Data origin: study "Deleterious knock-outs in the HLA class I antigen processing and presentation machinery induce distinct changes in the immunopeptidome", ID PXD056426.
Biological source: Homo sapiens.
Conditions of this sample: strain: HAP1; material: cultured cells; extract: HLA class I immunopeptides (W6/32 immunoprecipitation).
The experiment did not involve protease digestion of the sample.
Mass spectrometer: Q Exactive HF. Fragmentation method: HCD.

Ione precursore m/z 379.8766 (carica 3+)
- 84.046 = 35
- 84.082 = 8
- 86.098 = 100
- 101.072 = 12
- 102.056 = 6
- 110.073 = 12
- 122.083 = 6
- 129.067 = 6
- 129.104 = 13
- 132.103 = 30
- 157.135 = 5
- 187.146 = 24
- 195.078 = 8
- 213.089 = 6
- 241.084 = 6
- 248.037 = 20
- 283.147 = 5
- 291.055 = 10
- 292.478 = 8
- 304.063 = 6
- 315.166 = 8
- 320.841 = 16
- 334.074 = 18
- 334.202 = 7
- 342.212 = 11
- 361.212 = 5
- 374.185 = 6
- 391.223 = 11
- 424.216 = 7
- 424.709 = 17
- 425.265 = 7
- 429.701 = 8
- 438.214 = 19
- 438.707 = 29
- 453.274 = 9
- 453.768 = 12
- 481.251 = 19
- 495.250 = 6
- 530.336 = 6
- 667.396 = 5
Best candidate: QEVNHREIL
Conf.: 0.99
Source protein: Cysteine/serine-rich nuclear protein 2 (CSRNP2, Q9H175); Protein positions: 114-122; Protein's organism: Homo sapiens; Observed mass: 1136.608 Da
Peaks accounted for:
132.103 → y1
530.336 → y4
667.396 → y5
334.202 → y5^2+
391.223 → y6^2+
241.084 → b2-NH3
374.185 → b6-NH3^2+
438.214 → b7-H2O^2+
438.707 → b7-NH3^2+
495.250 → b8-NH3^2+
101.072 → a1
84.046 → immonium E-H2O
86.098 → immonium L/I
102.056 → immonium E
110.073 → immonium H